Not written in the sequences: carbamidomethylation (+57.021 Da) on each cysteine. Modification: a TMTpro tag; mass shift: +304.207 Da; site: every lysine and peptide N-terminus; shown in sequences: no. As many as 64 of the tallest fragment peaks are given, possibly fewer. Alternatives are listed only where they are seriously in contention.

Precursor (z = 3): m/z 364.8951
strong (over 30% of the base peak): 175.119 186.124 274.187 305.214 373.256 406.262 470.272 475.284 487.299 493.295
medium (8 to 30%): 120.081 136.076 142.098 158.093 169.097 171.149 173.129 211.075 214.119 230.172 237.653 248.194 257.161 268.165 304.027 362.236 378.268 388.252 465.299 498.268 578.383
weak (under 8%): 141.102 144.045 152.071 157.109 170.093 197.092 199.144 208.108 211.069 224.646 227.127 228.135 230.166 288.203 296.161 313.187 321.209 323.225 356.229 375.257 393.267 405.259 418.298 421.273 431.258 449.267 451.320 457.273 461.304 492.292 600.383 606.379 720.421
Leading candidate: TSINVVR - almost certain
Mods: only the fixed ones | Monoisotopic mass: 1091.6623 Da | Precursor error: +1.0 ppm | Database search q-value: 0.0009 | Precursor neutral mass: 1091.663 Da | Order not fixed by the main ion series: none
Interpreted peaks: 175.119 y1, 487.299 y4, 493.295 b2, 406.262 b1, 475.284 b2-H2O, 186.124 int NV-CO, 274.187 y2, 305.214 tag ion, 470.272 y4-NH3, 373.256 y3, 465.299 a2, 257.161 y2-NH3, 214.119 int NV, 158.093 y1-NH3, 378.268 a1, 171.149 int VV-CO, 578.383 a3, 606.379 b3, 157.109 y1-H2O, 313.187 int NVV, 600.383 y5, 199.144 int VV, 720.421 b4, 228.135 int IN, 356.229 y3-NH3

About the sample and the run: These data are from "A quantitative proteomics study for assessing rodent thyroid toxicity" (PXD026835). The sample material stems from Rattus norvegicus. Conditions of this sample: strain: Wistar (RjHan:WI), male; material: liver; fraction: 1. Cleaved with trypsin. Which instrument and fragmentation? Q Exactive HF and HCD.